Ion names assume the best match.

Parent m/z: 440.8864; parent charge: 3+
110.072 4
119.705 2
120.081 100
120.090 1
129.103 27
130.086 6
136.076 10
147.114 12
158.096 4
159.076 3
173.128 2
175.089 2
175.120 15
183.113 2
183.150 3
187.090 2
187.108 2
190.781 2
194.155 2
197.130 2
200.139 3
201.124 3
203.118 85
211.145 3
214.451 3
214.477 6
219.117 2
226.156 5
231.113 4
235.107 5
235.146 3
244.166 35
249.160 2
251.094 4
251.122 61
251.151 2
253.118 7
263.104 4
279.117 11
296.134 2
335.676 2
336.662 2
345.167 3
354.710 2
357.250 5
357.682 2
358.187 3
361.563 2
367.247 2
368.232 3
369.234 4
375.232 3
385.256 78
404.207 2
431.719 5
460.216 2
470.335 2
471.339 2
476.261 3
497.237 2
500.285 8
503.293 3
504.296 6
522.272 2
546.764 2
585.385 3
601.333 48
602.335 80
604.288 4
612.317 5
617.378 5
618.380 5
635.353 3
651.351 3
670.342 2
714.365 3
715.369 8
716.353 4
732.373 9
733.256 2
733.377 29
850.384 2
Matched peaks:
y1 +R 175.120
y4 +FGP 476.261
y5 +H(cam) 670.342
y5 2+ 335.676
y6 2+ +H 404.207
y8 2+ +EG 497.237
y9 2+ +V 546.764
y10 2+ +D 604.288
a2 201.124
imm. H 110.072
imm. F 120.081
Interpretation: IDVEGHH(cam)FGPR
Match confidence: more likely than not

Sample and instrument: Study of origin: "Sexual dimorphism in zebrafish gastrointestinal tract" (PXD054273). Source organism: Danio rerio. Sample conditions: material: gastrointestinal tract. The enzyme used for digestion was trypsin. Mass spectrometer Q Exactive HF, fragmentation HCD.